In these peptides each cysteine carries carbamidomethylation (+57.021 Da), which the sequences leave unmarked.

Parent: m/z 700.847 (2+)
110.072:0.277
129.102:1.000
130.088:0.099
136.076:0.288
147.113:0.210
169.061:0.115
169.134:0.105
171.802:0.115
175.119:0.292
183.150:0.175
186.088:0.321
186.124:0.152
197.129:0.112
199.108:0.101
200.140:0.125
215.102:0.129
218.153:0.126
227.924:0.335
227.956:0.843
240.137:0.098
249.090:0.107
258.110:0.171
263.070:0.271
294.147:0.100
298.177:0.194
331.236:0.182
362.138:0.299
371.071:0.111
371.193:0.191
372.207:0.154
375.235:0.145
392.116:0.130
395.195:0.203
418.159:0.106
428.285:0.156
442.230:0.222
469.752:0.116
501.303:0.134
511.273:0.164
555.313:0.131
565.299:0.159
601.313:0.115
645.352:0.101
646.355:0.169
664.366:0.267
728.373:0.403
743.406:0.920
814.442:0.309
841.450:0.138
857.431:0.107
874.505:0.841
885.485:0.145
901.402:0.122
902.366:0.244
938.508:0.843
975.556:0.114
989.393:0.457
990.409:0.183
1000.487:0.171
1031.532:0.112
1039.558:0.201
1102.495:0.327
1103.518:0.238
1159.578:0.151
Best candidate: VDM[Oxidation]TPIYGLTM[Oxidation]K
ID confidence: 99%
PTMs: oxidation on M3 and oxidation on M11
Elemental formula: C61H101N13O20S2
Intensity explained: 38%
Bonds covered: 9 of 11
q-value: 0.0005
Protein's organism: Heterocephalus glaber
Order not shown by the fragments: V1-D2, G8-L9
Fragment matches:
129.10	y1-H2O
130.09	y1-NH3
136.08	imm Y
147.11	y1
215.10	b2
294.15	y2
362.14	b3
395.20	y3
469.75	y8²⁺
501.30	y5-CH4SO
511.27	y9-H2O²⁺
565.30	y5
664.37	y6-CH4SO
728.37	y6
841.45	y7
874.51	y8-CH4SO
938.51	y8
975.56	y9-CH4SO
1039.56	y9
Looks chimeric with: GQVGGDVNVEM[Oxidation]DAAPGVDLSR [z=3] - y1 175.12, b2 186.09, y3 375.24, y6 646.36, y7 743.41, y8 814.44, y9 885.49

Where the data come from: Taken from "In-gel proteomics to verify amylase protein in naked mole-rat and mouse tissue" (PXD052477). The study covers Mus musculus and Heterocephalus glaber. Experimental condition: extract: in-gel tryptic digest. For digestion, trypsin was used. Instrument: Orbitrap Exploris 480, HCD.